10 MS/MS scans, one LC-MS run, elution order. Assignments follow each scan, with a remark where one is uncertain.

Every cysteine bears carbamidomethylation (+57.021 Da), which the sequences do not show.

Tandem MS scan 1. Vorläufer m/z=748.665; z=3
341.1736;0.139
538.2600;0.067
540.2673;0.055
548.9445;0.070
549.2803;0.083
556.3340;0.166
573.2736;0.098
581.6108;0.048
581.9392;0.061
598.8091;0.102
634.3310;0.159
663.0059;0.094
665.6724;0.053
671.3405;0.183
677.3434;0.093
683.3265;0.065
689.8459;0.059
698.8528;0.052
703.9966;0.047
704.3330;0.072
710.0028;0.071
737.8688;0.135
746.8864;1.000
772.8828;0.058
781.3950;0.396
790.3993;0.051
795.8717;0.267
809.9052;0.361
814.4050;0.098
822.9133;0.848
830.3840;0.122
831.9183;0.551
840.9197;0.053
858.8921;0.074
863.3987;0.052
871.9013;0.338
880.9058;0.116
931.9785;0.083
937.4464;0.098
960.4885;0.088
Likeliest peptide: QGSITS[Phospho]PQANEQSVT[Phospho]PQRR, 65% or QGSITS[Phospho]PQANEQS[Phospho]VTPQRR, 20%
Same sequence; the site is what is uncertain.
Source protein: Serine/arginine repetitive matrix protein 2 (SRRM2, Q9UQ35)
Protein's organism: Homo sapiens
Annotation, taking the likeliest candidate: 556.33: y4+, 598.81: y10-H3PO4++, 634.33: y11-H3PO4++, 683.33: y11++, 746.89: y13-H3PO4++, 781.40: b8-H3PO4+, 795.87: y13++, 830.38: y14-H3PO4++, 880.91: y15-H3PO4++, 937.45: y16-H3PO4++

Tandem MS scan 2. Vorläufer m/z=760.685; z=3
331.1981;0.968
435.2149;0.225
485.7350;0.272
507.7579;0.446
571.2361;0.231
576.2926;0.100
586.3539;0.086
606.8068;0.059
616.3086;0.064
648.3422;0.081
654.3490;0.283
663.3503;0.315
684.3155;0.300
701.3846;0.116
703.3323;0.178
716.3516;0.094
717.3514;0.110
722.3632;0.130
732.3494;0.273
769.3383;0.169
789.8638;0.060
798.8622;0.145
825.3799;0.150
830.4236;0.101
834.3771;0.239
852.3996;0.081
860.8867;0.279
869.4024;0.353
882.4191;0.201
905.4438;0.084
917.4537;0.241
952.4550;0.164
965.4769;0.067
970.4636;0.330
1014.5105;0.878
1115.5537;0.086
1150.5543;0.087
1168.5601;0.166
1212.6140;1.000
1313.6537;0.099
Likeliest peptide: S[Phospho]PSTTYLHTPTPSEDAAIPSK, 70% or SPSTT[Phospho]YLHTPTPSEDAAIPSK, 15% or SPS[Phospho]TTYLHTPTPSEDAAIPSK, 5%
Same sequence; the site is what is uncertain.
Source protein: Chromatin assembly factor 1 subunit A (CHAF1A, Q13111)
Protein's organism: Homo sapiens
Annotation, taking the likeliest candidate: 331.20: y3+, 435.21: b8-H3PO4++, 485.74: b9-H3PO4++, 507.76: y10++, 571.24: internal PSEDAA, 586.35: y6+, 606.81: y12++, 701.38: y7+, 717.35: y14-NH3++, 732.35: b7-H3PO4+, 798.86: b15-H3PO4++, 830.42: y8+, 834.38: b16-H3PO4++, 905.44: y17-H2O++, 917.45: y9+, 970.46: b9-H3PO4+, 1014.51: y10+, 1115.55: y11+, 1168.56: b11-H3PO4+, 1212.61: y12+, 1313.65: y13+

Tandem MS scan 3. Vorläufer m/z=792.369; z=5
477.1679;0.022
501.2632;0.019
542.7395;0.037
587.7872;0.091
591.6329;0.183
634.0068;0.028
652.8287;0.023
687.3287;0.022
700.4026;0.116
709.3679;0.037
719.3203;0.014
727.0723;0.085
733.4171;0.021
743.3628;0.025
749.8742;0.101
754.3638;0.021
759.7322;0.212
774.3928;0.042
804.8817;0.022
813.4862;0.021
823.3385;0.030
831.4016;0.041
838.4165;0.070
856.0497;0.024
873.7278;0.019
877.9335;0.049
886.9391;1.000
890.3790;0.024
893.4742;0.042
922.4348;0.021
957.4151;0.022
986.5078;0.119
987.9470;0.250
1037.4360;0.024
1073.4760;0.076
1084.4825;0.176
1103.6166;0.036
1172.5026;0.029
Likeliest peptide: VVKPESNDKETEAAYES[Phospho]DIPEELCGHHLPQQSLK, 75% or VVKPESNDKETEAAY[Phospho]ESDIPEELCGHHLPQQSLK, 5% or VVKPES[Phospho]NDKETEAAYESDIPEELCGHHLPQQSLK, 5%
Same sequence; the site is what is uncertain.
Source protein: DIS3-like exonuclease 2 (DIS3L2, Q8IYB7)
Protein's organism: Homo sapiens
Annotation, taking the likeliest candidate: 591.63: y15+++, 652.83: y11++, 700.40: y6+, 709.37: y12++, 749.87: b14++, 813.49: y7+, 831.40: b15++, 838.42: y14++, 877.93: y15-H2O++, 886.94: y15++, 987.95: b18-H3PO4++, 1084.48: y18++

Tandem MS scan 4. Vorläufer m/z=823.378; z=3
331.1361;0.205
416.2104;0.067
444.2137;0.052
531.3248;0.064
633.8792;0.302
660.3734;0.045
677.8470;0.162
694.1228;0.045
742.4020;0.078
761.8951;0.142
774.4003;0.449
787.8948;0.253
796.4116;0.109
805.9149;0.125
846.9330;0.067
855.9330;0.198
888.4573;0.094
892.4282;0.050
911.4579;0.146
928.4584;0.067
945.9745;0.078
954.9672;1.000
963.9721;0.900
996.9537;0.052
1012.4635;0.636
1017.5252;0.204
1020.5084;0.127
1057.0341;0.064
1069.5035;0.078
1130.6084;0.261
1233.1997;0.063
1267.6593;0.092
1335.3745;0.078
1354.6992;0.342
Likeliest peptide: GSDALSETSS[Phospho]VSHIEDLEKVER, 65% or GSDALSETS[Phospho]SVSHIEDLEKVER, 15% or GSDALSET[Phospho]SSVSHIEDLEKVER, 10%
Same sequence; the site is what is uncertain.
Source protein: Pyridoxal-dependent decarboxylase domain-containing protein 1 (PDXDC1, Q6P996)
Protein's organism: Homo sapiens
Annotation, taking the likeliest candidate: 444.21: b5+, 531.32: y4+, 660.37: y5+, 677.85: y11++, 761.90: y13-H3PO4++, 855.93: y15-H3PO4++, 963.97: y17-H3PO4++, 1017.53: y8+, 1020.51: y18-H3PO4++, 1069.50: y18++, 1130.61: y9+, 1267.66: y10+, 1354.70: y11+

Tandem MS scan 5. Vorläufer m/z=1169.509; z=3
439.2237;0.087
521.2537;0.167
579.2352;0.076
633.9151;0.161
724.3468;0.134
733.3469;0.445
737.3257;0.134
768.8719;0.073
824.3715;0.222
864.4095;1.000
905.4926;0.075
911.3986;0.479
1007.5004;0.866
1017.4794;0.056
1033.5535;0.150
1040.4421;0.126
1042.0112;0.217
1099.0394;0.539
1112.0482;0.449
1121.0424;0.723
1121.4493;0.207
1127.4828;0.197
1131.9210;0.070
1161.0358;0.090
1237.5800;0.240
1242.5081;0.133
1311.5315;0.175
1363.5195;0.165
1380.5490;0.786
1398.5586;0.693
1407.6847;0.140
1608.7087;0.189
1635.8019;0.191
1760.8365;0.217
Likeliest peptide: VAPGQRPAQGATGTDLDFDLSS[Phospho]DSESSSESEGTK, 65% or VAPGQRPAQGATGTDLDFDLS[Phospho]SDSESSSESEGTK, 25%
Same sequence; the site is what is uncertain.
Source protein: RNA polymerase II subunit A C-terminal domain phosphatase (CTDP1, Q9Y5B0)
Protein's organism: Homo sapiens
Annotation, taking the likeliest candidate: 521.25: y5+, 737.33: y7+, 824.37: y8+, 905.49: b9+, 911.40: y9+, 1033.55: b11+, 1040.44: y10+, 1127.48: y11+, 1242.51: y12+, 1311.53: y13-H3PO4+, 1398.56: y14-H3PO4+, 1407.68: b15+, 1635.80: b17+

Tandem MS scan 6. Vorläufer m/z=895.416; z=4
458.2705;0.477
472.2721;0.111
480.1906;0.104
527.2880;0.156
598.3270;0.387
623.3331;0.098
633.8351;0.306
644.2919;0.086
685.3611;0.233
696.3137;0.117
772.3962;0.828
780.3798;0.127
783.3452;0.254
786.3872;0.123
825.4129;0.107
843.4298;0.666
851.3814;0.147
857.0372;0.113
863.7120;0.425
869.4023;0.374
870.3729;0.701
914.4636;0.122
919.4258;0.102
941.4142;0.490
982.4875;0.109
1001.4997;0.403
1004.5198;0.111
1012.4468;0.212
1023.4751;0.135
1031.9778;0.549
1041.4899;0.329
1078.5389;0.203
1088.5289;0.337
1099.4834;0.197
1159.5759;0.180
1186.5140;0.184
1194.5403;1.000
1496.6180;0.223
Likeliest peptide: INKTS[Phospho]PVTASDPAGPSYAAATLQASSAASSAS[Phospho]PVSR, 60% or INKTSPVT[Phospho]ASDPAGPSYAAATLQASSAASSAS[Phospho]PVSR, 10% or INKT[Phospho]SPVTASDPAGPSYAAATLQASSAASSAS[Phospho]PVSR, 10% or INKTSPVTAS[Phospho]DPAGPSYAAATLQASSAASSAS[Phospho]PVSR, 5%
Same sequence; the site is what is uncertain.
Source protein: DNA repair protein XRCC1 (XRCC1, P18887)
Protein's organism: Homo sapiens
Annotation, taking the likeliest candidate: 458.27: y4+, 527.29: y5-H3PO4+, 598.33: y6-H3PO4+, 685.36: y7-H3PO4+, 696.31: y6+, 772.40: y8-H3PO4+, 783.35: y7+, 843.43: y9-H3PO4+, 870.37: y8+, 914.46: y10-H3PO4+, 919.43: b18++, 941.41: y9+, 1001.50: y11-H3PO4+, 1012.45: y10+, 1023.48: y21-NH3++, 1031.98: y21++, 1088.53: y12-H3PO4+, 1099.48: y11+, 1159.58: y13-H3PO4+, 1186.51: y12+, 1194.54: b11+

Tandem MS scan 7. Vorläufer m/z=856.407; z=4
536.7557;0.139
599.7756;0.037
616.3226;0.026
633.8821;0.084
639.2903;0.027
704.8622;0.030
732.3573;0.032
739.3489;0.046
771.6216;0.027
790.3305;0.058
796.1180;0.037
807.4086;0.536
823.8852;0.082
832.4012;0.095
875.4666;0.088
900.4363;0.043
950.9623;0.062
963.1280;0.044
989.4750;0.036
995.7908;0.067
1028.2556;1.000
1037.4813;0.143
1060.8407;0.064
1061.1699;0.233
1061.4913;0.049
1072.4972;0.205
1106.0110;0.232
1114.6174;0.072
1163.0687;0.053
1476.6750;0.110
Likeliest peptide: KNPVTSSTSVLHSSPLNVFMGS[Phospho]PGKEENENR, 90%
Source protein: Protein NEDD1 (NEDD1, Q8NHV4)
Protein's organism: Homo sapiens
Annotation: 536.76: y9++, 599.78: y11-H3PO4++, 704.86: b14-NH3++, 790.33: y6+, 875.47: b17++, 1037.48: y19-H3PO4++, 1060.84: y29+++, 1061.17: y29+++ M+1, 1072.50: y9+, 1106.01: y20-H3PO4++, 1114.62: b11+, 1476.68: y13-H3PO4+

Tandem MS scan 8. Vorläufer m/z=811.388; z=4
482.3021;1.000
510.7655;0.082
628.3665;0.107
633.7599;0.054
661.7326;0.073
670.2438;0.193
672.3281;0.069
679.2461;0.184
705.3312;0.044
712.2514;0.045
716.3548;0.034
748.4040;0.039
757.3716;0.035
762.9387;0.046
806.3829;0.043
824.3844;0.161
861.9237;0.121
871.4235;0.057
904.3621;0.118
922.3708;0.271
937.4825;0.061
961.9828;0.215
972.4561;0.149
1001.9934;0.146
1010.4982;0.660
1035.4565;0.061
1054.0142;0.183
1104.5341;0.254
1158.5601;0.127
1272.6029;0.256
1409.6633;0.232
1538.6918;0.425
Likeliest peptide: S[Phospho]PVKPMDSITSPSIAELHNSVTNCDPPLR, 85%
Source protein: Zinc finger E-box-binding homeobox 2 (ZEB2, O60315)
Protein's organism: Homo sapiens
Annotation: 482.30: y4+, 705.33: y12++, 757.37: y6+, 824.38: b8-H3PO4+, 861.92: y15++, 871.42: y7+, 904.36: b8-H2O+, 922.37: b8+, 937.48: b9-H3PO4+, 961.98: y17++, 972.46: y8+, 1001.99: y18-NH3++, 1010.50: y18++, 1035.46: b9+, 1054.01: y19++, 1104.53: y20++, 1158.56: y10+, 1272.60: y11+, 1409.66: y12+

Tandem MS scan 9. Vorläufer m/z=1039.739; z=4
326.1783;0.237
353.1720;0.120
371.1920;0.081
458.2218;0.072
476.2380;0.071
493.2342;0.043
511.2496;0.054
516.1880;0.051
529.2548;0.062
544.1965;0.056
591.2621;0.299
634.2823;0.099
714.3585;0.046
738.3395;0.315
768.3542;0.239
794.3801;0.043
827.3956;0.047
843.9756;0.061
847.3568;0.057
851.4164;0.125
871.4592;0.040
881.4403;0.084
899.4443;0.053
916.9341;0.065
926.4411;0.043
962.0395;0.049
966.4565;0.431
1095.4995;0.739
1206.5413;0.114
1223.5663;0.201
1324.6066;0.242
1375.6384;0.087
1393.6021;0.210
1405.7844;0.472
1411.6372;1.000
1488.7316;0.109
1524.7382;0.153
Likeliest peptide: EQLSAQELMESGLQIQKS[Phospho]PEPEVLSTQEDLFDQSNK, 75% or EQLSAQELMES[Phospho]GLQIQKSPEPEVLSTQEDLFDQSNK, 15%
Same sequence; the site is what is uncertain.
Source protein: TP53-binding protein 1 (TP53BP1, Q12888)
Protein's organism: Homo sapiens
Annotation, taking the likeliest candidate: 371.19: b3+, 458.22: b4+, 476.24: y4+, 511.25: b5-H2O+, 529.25: b5+, 591.26: y5+, 738.34: y6+, 768.35: b7-H2O+, 851.42: y7+, 881.44: b8-H2O+, 899.44: b8+, 916.93: y16-NH3++, 966.46: y8+, 1095.50: y9+, 1206.54: y10-NH3+, 1223.57: y10+, 1324.61: y11+, 1393.60: y12-H2O+, 1411.64: y12+, 1524.74: y13+

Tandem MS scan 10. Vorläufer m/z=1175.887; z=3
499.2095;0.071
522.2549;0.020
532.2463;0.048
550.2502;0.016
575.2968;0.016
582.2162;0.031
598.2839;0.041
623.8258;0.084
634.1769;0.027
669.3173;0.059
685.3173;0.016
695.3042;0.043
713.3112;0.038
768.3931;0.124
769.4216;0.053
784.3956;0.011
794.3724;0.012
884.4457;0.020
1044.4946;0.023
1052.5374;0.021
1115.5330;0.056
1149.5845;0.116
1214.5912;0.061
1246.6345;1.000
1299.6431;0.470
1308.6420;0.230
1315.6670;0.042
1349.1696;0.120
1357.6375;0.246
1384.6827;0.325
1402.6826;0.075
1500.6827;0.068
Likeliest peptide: SYIEGYVPSQADVAVFEAVSS[Phospho]PPPADLCHALR, 85%
Source protein: Elongation factor 1-beta (EEF1B2, P24534)
Protein's organism: Homo sapiens
Annotation: 522.25: a5+, 532.25: b5-H2O+, 550.25: b5+, 575.30: y10++, 598.28: internal PSQADV, 623.83: y11++, 685.32: a6+, 695.30: b6-H2O+, 713.31: b6+, 769.42: y6+, 794.37: b7-H2O+, 884.45: y7+, 1052.54: y9+, 1149.58: y10+, 1246.63: y11+, 1308.64: y25-H3PO4++, 1315.67: y12-H3PO4+, 1357.64: y25++, 1402.68: y13-H3PO4+, 1500.68: y13+

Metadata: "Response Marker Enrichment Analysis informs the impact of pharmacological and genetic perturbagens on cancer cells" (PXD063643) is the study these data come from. This one is from Homo sapiens. Experimental condition: strain: HL-60; material: acute myeloid leukaemia cell line cells; health: acute myeloid leukaemia; extract: phosphopeptide enrichment (TiO2). Protease for the digest: trypsin. Spectra were acquired on Q Exactive.